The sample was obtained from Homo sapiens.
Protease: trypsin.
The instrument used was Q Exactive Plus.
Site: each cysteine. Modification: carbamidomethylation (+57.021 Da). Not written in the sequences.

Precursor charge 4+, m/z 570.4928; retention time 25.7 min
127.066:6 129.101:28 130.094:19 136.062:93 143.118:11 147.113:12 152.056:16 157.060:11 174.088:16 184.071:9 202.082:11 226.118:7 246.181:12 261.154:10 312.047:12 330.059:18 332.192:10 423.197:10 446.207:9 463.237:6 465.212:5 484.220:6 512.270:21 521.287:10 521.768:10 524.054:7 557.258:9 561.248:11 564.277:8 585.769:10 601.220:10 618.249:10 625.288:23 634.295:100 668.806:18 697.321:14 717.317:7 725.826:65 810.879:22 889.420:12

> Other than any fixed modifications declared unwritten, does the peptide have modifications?
Yes, this peptide has phosphorylation on S11.

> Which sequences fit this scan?
NSGSSQGLGGS[Phospho]PGSHSHTTMANK (near certain)

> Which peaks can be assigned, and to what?
y1-H2O = 129.101, y1 = 147.113, a2 = 174.088, b2-H2O = 184.071, b2 = 202.082, y2 = 261.154, y3 = 332.192, y12^3 = 423.197, y4-NH3 = 446.207, y4 = 463.237, y10^2 = 557.258, y5 = 564.277, y11^2 = 585.769, b7-NH3 = 601.220, b7 = 618.249, y12-H2O^2 = 625.288, y12^2 = 634.295, y13-H3PO4^2 = 668.806, y14-H3PO4^2 = 697.321, y15-H3PO4^2 = 725.826, y17-H3PO4^2 = 810.879, y8 = 889.420